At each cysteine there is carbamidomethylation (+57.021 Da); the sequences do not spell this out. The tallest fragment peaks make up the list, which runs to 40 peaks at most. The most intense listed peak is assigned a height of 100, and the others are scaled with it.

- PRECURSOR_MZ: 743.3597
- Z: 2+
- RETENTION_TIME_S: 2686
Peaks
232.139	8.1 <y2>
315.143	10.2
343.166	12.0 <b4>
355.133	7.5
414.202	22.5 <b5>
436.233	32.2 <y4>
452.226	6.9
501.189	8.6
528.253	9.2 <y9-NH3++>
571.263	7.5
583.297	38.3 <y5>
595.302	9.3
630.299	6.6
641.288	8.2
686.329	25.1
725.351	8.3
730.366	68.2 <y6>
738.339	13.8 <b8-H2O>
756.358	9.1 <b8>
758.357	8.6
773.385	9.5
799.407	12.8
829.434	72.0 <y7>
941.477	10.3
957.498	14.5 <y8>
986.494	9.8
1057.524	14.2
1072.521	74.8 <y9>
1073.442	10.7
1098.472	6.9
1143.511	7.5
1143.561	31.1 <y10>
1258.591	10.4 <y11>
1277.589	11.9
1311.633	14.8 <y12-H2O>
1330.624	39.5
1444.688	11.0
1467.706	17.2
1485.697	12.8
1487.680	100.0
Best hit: GVADAN(+0.98)QVFFGFGR [98%]
Modified residues: deamidation on N6 | Chemical formula: C68H96N18O20 | Calculated monoisotopic mass: 1484.7048 Da | Precursor error: +0.0 ppm | Intensity explained: 53% | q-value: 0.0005 | Protein's organism: Flavobacterium johnsoniae | Observed mass: 1484.705 Da

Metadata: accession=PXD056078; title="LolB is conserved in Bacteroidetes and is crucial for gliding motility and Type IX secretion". This one is from Flavobacterium johnsoniae. Protease: trypsin. The instrument was timsTOF Pro.